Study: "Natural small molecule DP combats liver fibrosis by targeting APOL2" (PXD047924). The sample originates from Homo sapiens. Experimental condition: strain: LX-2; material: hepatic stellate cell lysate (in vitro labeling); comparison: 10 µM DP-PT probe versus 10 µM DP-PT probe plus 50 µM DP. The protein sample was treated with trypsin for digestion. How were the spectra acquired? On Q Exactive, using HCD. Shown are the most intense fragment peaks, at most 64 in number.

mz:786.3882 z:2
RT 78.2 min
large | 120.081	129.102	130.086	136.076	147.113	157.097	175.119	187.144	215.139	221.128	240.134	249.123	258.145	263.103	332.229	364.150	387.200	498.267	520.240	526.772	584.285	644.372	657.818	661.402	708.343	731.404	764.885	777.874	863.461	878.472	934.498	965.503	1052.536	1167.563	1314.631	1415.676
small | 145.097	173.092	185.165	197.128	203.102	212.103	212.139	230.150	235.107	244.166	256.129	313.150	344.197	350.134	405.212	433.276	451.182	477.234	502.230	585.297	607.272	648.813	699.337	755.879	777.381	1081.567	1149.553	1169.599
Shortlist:
* (+43.01)-LTFDSSFSPNTGKK (90%)
Modified residues: carbamylation on the N-terminus; Chemical formula: C69H106N18O24; Monoisotopic mass: 1570.7627 Da; Precursor error: -0.6 ppm; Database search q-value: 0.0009; Protein: Non-selective voltage-gated ion channel VDAC1 (VDAC1, P21796); Protein positions: 97-110; Protein's organism: Homo sapiens; Order not fixed by the main ion series: P9-N10, G12-K13
Annotated peaks: 147.113: y1+; 332.229: y3+; 433.276: y4+; 644.372: y6+; 731.404: y7+; 878.472: y8+; 965.503: y9+; 1052.536: y10+; 526.772: y10++; 1167.563: y11+; 584.285: y11++; 1314.631: y12+; 657.818: y12++; 1415.676: y13+; 708.343: y13++; 157.097: b1+; 258.145: b2+; 405.212: b3+; 520.240: b4+; 607.272: b5+; 130.086: y1-NH3+; 1149.553: y11-H2O+; 648.813: y12-H2O++; 699.337: y13-H2O++; 240.134: b2-H2O+; 387.200: b3-H2O+; 502.230: b4-H2O+; 129.102: a1+; 230.150: a2+; 777.381: precursor-H2O++; 777.874: precursor-NH3++; 212.103: internal PN; 221.128: internal TF-CO; 235.107: internal SF; 249.123: internal TF; 263.103: internal FD; 313.150: internal PNT; 350.134: internal FDS; 364.150: internal TFD; 451.182: internal TFDS; 498.267: internal PNTGK; 120.081: imm F